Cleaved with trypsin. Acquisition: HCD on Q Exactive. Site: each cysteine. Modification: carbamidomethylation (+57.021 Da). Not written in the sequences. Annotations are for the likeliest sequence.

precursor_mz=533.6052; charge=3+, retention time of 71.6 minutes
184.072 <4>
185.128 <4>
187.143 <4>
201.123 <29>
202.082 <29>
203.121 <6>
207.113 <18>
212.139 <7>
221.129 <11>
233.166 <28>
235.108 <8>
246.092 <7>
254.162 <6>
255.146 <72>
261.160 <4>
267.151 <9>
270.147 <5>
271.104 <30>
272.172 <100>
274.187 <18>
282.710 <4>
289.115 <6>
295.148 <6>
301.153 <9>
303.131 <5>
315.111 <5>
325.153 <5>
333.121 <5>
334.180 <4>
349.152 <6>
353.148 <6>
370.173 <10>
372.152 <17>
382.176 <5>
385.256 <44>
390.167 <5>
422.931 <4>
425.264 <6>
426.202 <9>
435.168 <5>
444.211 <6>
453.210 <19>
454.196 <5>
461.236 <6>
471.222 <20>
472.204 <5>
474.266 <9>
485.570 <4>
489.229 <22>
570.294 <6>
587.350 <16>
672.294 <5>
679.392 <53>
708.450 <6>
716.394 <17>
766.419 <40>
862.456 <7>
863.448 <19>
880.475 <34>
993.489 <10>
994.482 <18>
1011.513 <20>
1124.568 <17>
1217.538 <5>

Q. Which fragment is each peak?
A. y2 272.172, y3 385.256, y5 679.392, y6 766.419, y7 880.475, y8 1011.513, b2 201.123, b5 489.229, y2-H2O 254.162, y2-NH3 255.146, y7-H2O 862.456, y7-NH3 863.448, y8-H2O 993.489, y8-NH3 994.482, b3-H2O 270.147, b5-H2O 471.222, b5-NH3 472.204, b6-H2O 570.294, a5 461.236, int SN-H2O 184.072, int SN 202.082, int SF-CO 207.113, int FI-CO 233.166, int SF 235.108, int MN 246.092, int FI 261.160, int SNS-H2O 271.104, int SNS 289.115, int NSV 301.153, int TSN 303.131, int MNS-H2O 315.111, int MNS 333.121, int NSF 349.152, int SFF 382.176

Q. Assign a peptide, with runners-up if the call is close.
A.
- VTSNSVMNSFFIPR (very strong, 99%)